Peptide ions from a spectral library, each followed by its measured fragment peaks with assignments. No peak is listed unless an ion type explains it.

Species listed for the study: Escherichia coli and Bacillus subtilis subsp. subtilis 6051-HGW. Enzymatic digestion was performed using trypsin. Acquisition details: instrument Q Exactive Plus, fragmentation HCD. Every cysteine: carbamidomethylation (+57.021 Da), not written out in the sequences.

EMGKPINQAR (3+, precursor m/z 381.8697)
84.0448 43 imm E-H2O
84.0812 37 imm K-NH3
86.0970 87 imm L/I
101.0714 12 imm Q
104.0533 21 imm M
175.1191 44 y1
246.1563 35 y2
341.1876 25 y6-NH3^2+
349.6999 44 y6^2+
357.1847 18 y3-NH3
374.2143 26 y3
442.2551 15 y8^2+
488.2598 62 y4
525.2491 10 b5-H2O
601.3391 20 y5
681.3666 21 y6-NH3
698.3938 100 y6
Match confidence: near certain, 99%